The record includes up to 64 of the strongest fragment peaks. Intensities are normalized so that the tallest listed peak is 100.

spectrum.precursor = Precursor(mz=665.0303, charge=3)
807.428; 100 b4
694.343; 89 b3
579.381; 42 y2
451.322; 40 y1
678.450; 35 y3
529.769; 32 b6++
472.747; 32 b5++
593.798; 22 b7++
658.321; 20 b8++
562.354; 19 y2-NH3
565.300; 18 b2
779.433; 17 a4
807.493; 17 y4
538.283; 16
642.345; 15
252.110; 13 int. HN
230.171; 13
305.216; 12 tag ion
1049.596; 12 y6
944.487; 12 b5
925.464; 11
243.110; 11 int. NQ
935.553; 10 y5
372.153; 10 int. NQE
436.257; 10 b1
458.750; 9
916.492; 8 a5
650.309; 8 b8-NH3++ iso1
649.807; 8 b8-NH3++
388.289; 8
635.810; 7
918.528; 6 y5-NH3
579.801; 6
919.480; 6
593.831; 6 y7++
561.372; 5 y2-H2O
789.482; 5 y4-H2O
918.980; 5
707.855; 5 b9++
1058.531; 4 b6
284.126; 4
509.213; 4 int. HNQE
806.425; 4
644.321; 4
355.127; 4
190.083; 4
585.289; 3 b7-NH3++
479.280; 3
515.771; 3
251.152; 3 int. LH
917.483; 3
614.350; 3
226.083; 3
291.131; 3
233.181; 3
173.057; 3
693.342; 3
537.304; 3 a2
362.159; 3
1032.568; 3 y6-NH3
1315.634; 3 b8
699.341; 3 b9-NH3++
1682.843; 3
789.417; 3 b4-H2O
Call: [TMTpro]-MEELHNQEVQK[TMTpro], 0.99
Modified residues: a TMTpro tag on the N-terminus and a TMTpro tag on K11; Calculated mass: 1992.0596 Da; Cleavages seen: 10 of 10; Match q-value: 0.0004; Source protein: Non-POU domain-containing octamer-binding protein (Nono, Q99K48); Residues: 328-338; Taxon: Mus musculus

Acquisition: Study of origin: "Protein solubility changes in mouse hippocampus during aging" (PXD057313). Sample source (organism): Mus musculus. Recorded for this sample: run type: fraction series; material: hippocampus; fraction: 34. The protease here was trypsin. Recorded with HCD fragmentation (instrument: Orbitrap Exploris 480).